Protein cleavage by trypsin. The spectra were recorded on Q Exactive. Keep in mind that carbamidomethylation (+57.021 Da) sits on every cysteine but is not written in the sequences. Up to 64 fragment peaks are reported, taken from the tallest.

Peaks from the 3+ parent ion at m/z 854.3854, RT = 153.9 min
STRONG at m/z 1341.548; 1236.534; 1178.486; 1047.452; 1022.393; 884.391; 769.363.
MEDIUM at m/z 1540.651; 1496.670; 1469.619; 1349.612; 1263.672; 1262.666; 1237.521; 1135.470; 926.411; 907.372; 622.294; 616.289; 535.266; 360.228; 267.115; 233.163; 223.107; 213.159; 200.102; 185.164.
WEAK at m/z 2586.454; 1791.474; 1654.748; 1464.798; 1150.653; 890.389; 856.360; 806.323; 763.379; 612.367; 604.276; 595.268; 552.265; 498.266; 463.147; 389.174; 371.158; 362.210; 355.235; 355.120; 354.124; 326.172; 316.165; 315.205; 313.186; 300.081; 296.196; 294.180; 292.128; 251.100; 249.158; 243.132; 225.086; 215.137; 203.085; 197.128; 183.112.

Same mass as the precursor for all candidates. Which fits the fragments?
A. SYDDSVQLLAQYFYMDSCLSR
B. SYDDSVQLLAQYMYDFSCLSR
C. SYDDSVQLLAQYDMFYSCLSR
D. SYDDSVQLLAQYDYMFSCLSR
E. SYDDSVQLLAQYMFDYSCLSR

SYDDSVQLLAQYMYDFSCLSR, candidate B.

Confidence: 0.99
Fragment matches:
* 535.266 = y4
* 622.294 = y5
* 769.363 = y6
* 884.391 = y7
* 1047.452 = y8
* 1178.486 = y9
* 1341.548 = y10
* 1469.619 = y11
* 1540.651 = y12
* 251.100 = b2
* 604.276 = y5-H2O
* 463.147 = b4-H2O
* 890.389 = b8-H2O
* 1496.670 = b13-H2O
* 223.107 = a2
* 200.102 = AQ internal
* 292.128 = QY internal
* 313.186 = LAQ internal
* 355.235 = QLL internal